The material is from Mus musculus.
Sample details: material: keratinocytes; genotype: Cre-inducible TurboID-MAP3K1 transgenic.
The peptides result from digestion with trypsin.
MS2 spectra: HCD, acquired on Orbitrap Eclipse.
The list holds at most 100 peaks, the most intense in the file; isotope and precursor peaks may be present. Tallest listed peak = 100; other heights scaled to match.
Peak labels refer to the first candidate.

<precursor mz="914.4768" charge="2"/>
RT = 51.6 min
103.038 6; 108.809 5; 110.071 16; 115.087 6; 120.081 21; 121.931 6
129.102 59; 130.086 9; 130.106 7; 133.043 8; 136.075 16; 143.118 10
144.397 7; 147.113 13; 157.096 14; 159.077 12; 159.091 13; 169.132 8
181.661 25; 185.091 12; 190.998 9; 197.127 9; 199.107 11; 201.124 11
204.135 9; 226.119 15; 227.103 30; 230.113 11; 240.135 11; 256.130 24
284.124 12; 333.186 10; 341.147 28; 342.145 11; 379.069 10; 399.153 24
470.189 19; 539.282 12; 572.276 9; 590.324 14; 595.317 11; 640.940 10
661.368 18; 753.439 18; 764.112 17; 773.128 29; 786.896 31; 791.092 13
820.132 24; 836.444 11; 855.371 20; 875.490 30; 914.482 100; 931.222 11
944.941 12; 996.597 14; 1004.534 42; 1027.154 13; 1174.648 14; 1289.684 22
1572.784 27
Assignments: 333.19: y3 +GTR | 590.32: y6 +GSL | 661.37: y7 +A | 875.49: y9 +TL | 1004.53: y10 +E | 1174.65: y12 +AV | 1289.68: y13 +D | 1572.78: y15 +PE(cam) | 786.90: y15^2 | 836.44: y16^2 +V | 157.10: b2 +GV | 539.28: b5 +VPE(cam) | 129.10: a2 | 399.15: internal PE(cam)D | 470.19: internal PE(cam)DA | 130.11: a2 M+1
Candidate: GVVPE(cam)DAVETLAGSLGTR (confidence 75%)
Precursor neutral mass: 1826.939 Da